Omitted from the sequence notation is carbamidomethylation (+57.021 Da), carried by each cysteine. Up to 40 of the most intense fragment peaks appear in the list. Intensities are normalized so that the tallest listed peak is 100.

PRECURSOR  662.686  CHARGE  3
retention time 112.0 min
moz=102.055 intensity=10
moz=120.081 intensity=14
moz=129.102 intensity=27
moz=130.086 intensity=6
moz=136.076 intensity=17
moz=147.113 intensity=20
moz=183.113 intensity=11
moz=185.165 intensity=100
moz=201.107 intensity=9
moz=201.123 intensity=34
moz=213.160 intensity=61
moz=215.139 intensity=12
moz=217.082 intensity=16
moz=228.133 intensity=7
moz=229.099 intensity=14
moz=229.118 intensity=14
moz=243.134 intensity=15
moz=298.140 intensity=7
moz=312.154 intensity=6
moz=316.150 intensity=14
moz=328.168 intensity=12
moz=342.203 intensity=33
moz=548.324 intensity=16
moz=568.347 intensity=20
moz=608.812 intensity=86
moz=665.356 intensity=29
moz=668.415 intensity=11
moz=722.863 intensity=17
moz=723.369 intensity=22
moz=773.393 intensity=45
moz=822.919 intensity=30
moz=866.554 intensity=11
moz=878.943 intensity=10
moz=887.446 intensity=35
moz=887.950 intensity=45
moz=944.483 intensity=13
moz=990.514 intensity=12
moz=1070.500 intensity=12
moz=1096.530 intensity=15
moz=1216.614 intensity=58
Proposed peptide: VLEVTDLPEGITRTEADK - 0.90
Modifications: none | Intensity explained: 81% | Backbone bonds with an ion: 8 of 17 | Precursor neutral mass: 1985.036 Da
Fragment assignments:
E immonium 102.055
y1-H2O+ 129.102
y1-NH3+ 130.086
y1+ 147.113
int. VT-H2O 183.113
a2+ 185.165
int. VT 201.123
b2+ 213.160
int. IT 215.139
int. TD 217.082
int. EV 229.118
int. LE 243.134
y3-NH3+ 316.150
b3+ 342.203
y11++ 608.812
y12++ 665.356
y13++ 722.863
y13++ isotope 723.369
y14++ 773.393
y15++ 822.919
y16-NH3++ 878.943
y16++ 887.446
y16++ isotope 887.950
y9+ 990.514
y11+ 1216.614

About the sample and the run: Species sampled: Homo sapiens. Experimental condition: method: Q Exactive, LC-MS/MS. The digest was prepared with trypsin. Fragmentation type: HCD.